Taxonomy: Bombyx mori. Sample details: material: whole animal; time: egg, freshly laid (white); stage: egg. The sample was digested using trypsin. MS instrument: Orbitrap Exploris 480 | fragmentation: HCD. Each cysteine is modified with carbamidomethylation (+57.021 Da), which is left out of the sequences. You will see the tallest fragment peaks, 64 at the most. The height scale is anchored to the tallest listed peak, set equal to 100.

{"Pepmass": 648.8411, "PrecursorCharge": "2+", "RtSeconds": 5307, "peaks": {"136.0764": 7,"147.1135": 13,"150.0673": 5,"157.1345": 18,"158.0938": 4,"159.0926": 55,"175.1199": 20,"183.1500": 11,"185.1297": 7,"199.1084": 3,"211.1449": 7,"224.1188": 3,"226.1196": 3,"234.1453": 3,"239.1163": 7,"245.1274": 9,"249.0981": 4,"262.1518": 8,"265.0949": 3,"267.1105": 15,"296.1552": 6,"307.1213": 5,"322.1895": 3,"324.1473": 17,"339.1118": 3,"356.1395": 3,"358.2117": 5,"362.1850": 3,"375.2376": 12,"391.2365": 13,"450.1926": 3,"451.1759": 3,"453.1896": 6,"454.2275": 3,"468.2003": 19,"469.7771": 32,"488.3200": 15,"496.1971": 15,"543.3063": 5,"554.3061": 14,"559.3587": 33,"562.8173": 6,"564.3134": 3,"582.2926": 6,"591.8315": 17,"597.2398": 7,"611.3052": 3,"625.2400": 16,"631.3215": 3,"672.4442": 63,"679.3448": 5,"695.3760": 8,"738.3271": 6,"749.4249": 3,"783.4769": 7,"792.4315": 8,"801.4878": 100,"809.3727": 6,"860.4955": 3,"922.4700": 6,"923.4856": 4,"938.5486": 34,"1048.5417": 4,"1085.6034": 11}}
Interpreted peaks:
internal LA-28 157.1345
y1-17 158.0938
imm(W) 159.0926
y1 175.1199
internal LA 185.1297
internal HE-28 239.1163
y2-17 245.1274
internal HE-18 249.0981
y2 262.1518
internal HE 267.1105
internal WH 324.1473
y3-17 358.2117
y3 375.2376
internal WHE 453.1896
a4 468.2003
y8(2+) 469.7771
y4 488.3200
b4 496.1971
y9-17(2+) 554.3061
y5 559.3587
y9(2+) 562.8173
b5 625.2400
y6 672.4442
b6 738.3271
y7-18 783.4769
y7 801.4878
y8 938.5486
Proposed sequence: GN[+0.9840]WHELAILSR (98%)
Monoisotopic mass: 1295.6622 Da
Precursor error: +4.2 ppm
Share of listed intensity explained: 73%
Cleavages seen: 9 of 10
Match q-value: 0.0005
Neutral mass: 1295.668 Da
Residues whose order the peaks leave open: G1-N2